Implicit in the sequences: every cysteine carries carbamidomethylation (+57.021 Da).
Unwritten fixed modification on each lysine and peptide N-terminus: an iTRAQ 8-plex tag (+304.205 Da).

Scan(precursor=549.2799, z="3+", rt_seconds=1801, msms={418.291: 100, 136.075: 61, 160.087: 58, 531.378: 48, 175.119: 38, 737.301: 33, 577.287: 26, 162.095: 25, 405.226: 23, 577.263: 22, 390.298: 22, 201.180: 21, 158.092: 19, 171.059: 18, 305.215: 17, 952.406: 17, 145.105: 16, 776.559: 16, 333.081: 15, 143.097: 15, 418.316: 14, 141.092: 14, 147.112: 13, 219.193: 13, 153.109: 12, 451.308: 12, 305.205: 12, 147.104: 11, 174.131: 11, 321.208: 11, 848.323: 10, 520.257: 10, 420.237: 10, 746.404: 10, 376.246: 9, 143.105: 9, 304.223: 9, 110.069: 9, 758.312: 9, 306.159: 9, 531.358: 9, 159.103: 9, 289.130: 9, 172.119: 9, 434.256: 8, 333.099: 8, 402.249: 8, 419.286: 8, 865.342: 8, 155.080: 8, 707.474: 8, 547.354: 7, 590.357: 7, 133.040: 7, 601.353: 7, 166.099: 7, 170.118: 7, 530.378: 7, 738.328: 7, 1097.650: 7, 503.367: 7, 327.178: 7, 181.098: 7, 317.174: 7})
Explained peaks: 175.12 y1; 306.16 y2; 405.23 y3; 520.26 y4; 577.29 y5; 737.30 y6; 952.41 y8; 418.29 b1; 531.38 b2; 158.09 y1-NH3; 289.13 y2-NH3; 848.32 y7-NH3; 390.30 a1; 136.08 immonium Y
Putative peptide: ILYSQCGDVMR (near certain)
Modifications: only the fixed ones
Chemical formula: C63[13C]7H116N19[15N]O21S2
Calculated mass: 1644.8271 Da
Intensity explained: 42%
Backbone bonds with an ion: 9 of 10
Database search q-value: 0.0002
Observed mass: 1644.818 Da

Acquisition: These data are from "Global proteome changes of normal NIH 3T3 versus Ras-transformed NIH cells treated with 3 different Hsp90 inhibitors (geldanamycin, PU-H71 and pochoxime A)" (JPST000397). The sample was sourced from Mus musculus. Conditions of this sample: material: cultured fibroblast cells; time: 24 h treatment; medium: DMEM with 10% fetal bovine serum; mixed in run: normal NIH-3T3 and Ras-transformed NIH-3T3 cells treated with vehicle (DMSO), geldanamycin, PU-H71 or pochoxime A. Protein digestion was performed with trypsin. The instrument was TripleTOF 5600.